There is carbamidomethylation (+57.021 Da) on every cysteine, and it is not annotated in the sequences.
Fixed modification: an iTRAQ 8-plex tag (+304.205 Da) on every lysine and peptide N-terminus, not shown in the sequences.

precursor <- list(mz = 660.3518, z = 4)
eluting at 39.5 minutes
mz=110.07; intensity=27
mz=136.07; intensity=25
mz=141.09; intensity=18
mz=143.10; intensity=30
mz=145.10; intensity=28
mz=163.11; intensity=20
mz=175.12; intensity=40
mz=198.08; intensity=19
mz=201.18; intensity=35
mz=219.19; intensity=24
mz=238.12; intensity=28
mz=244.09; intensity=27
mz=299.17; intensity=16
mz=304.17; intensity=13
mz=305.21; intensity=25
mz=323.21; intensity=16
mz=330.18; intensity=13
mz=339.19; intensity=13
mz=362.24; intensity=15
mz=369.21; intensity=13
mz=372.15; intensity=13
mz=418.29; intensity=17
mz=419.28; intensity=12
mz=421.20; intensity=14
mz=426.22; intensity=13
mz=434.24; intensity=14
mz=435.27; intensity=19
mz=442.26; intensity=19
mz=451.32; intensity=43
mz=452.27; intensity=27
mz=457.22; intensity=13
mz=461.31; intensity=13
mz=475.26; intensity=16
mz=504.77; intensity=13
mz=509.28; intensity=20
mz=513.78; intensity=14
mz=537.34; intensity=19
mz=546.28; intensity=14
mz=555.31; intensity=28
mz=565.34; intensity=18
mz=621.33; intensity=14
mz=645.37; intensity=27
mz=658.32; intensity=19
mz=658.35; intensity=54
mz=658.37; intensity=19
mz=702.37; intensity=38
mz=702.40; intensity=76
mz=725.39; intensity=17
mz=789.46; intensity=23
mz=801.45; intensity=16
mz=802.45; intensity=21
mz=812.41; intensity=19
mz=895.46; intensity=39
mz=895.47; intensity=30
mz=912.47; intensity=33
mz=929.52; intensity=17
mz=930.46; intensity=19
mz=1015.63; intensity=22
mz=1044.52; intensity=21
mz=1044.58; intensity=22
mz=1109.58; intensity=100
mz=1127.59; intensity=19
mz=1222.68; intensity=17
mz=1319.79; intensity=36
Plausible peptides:
1. HTDPGTITLLLQDQVGGLQATR (prob. 99%)
PTMs: only the fixed ones; Molecular formula: C107[13C]7H192N33[15N]O37; Theoretical neutral mass: 2637.4393 Da; Precursor error: -23.2 ppm; Bond coverage: 12 of 21; Order not shown by the fragments: T2-D3, P4-G5, T6-I7, L9-Q12, G17-L18, Q19-T21
Labelled peaks:
mz=110.07; intensity=27; annotation=immonium H
mz=136.07; intensity=25; annotation=n/a
mz=141.09; intensity=18; annotation=n/a
mz=143.10; intensity=30; annotation=n/a
mz=145.10; intensity=28; annotation=n/a
mz=163.11; intensity=20; annotation=n/a
mz=175.12; intensity=40; annotation=y1
mz=198.08; intensity=19; annotation=n/a
mz=201.18; intensity=35; annotation=n/a
mz=219.19; intensity=24; annotation=n/a
mz=238.12; intensity=28; annotation=n/a
mz=244.09; intensity=27; annotation=internal-QD
mz=299.17; intensity=16; annotation=internal-GLQ
mz=304.17; intensity=13; annotation=n/a
mz=305.21; intensity=25; annotation=whole tag
mz=323.21; intensity=16; annotation=n/a
mz=330.18; intensity=13; annotation=y3-NH3
mz=339.19; intensity=13; annotation=n/a
mz=362.24; intensity=15; annotation=n/a
mz=369.21; intensity=13; annotation=b4-H2O(2+)
mz=372.15; intensity=13; annotation=internal-QDQ
mz=418.29; intensity=17; annotation=n/a
mz=419.28; intensity=12; annotation=n/a
mz=421.20; intensity=14; annotation=n/a
mz=426.22; intensity=13; annotation=n/a
mz=434.24; intensity=14; annotation=n/a
mz=435.27; intensity=19; annotation=n/a
mz=442.26; intensity=19; annotation=b1
mz=451.32; intensity=43; annotation=n/a
mz=452.27; intensity=27; annotation=n/a
mz=457.22; intensity=13; annotation=n/a
mz=461.31; intensity=13; annotation=n/a
mz=475.26; intensity=16; annotation=y4
mz=504.77; intensity=13; annotation=b7-H2O(2+)
mz=509.28; intensity=20; annotation=n/a
mz=513.78; intensity=14; annotation=b7(2+)
mz=537.34; intensity=19; annotation=n/a
mz=546.28; intensity=14; annotation=n/a
mz=555.31; intensity=28; annotation=b8-H2O(2+)
mz=565.34; intensity=18; annotation=n/a
mz=621.33; intensity=14; annotation=n/a
mz=645.37; intensity=27; annotation=y6
mz=658.32; intensity=19; annotation=n/a
mz=658.35; intensity=54; annotation=b3
mz=658.37; intensity=19; annotation=n/a
mz=702.37; intensity=38; annotation=n/a
mz=702.40; intensity=76; annotation=y7
mz=725.39; intensity=17; annotation=n/a
mz=789.46; intensity=23; annotation=b12-NH3(2+)
mz=801.45; intensity=16; annotation=y8
mz=802.45; intensity=21; annotation=n/a
mz=812.41; intensity=19; annotation=b5
mz=895.46; intensity=39; annotation=b6-H2O
mz=895.47; intensity=30; annotation=n/a
mz=912.47; intensity=33; annotation=y9-NH3
mz=929.52; intensity=17; annotation=y9
mz=930.46; intensity=19; annotation=n/a
mz=1015.63; intensity=22; annotation=n/a
mz=1044.52; intensity=21; annotation=y10
mz=1044.58; intensity=22; annotation=n/a
mz=1109.58; intensity=100; annotation=b8-H2O
mz=1127.59; intensity=19; annotation=b8
mz=1222.68; intensity=17; annotation=b9-H2O
mz=1319.79; intensity=36; annotation=n/a

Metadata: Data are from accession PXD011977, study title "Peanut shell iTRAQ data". Sample species: Arachis hypogaea. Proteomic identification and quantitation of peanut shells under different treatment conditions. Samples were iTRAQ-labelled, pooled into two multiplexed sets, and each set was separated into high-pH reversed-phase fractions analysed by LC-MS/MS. Recorded for this sample: run type: fraction series; material: shell; extract: high-pH reversed-phase peptide fraction; itraq channels: mixed treatment conditions. The digest was prepared with trypsin. Recorded on TripleTOF 5600.